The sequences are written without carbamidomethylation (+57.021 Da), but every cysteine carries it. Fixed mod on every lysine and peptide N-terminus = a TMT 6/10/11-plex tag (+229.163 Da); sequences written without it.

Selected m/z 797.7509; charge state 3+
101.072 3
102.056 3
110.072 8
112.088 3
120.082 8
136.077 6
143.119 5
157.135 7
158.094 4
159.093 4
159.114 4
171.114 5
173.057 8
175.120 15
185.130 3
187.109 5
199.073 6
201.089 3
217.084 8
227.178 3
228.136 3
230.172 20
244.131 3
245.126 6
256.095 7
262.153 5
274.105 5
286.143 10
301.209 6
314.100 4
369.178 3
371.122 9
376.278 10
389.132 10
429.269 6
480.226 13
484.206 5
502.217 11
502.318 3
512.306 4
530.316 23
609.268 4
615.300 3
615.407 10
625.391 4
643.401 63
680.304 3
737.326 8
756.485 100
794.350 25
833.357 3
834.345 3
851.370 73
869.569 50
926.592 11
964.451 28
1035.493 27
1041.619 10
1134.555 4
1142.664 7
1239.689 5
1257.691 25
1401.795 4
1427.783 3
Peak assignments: {"756.485": "b5", "851.370": "y9", "643.401": "b4", "869.569": "b6", "964.451": "y10", "1035.493": "y11", "794.350": "y8", "1257.691": "b10", "530.316": "b3", "230.172": "intact tag", "175.120": "y1", "480.226": "y4", "926.592": "b7", "615.407": "a4", "286.143": "LGD internal", "1041.619": "b8", "389.132": "GDTD internal", "217.084": "DT internal", "737.326": "y7", "173.057": "GD internal", "256.095": "GDT-H2O internal", "1142.664": "b9", "157.135": "AI-CO internal", "199.073": "DT-H2O internal", "429.269": "b2", "301.209": "b1", "245.126": "y2-NH3", "143.119": "LG-CO internal", "1239.689": "b10-H2O", "274.105": "GDT internal", "171.114": "LG internal", "262.153": "y2", "512.306": "b3-H2O", "1134.555": "y12", "609.268": "y5", "158.094": "y1-NH3", "625.391": "b4-H2O", "101.072": "Q immonium", "112.088": "R-NH3 immonium", "680.304": "y6", "228.136": "IGG internal", "834.345": "y9-NH3", "833.357": "y9-H2O", "502.318": "a3", "201.089": "AE internal", "185.130": "AI internal", "102.056": "E immonium", "227.178": "IL internal"}
Proposed peptide: AQTILLGDTDVAIGGGAESMSR, probability 0.99
Modifications: only the fixed ones; Formula: C97[13C]4H172N27[15N]O36S; Monoisotopic mass: 2390.2314 Da; Protein: Beta-ketothiolase BktB (bktB, Q0KBP1); Observed mass: 2390.231 Da; Specificity: one end was not made by the enzyme; Order not shown by the fragments: S19-M20

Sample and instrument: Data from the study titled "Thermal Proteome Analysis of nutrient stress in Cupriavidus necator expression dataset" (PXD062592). Sample: Cupriavidus necator H16. Sample conditions: strain: H16; material: cells. The proteins had been digested by trypsin. MS/MS acquired on Q Exactive. Processing: isotope clusters collapsed and converted to charge 1; other peaks left as measured.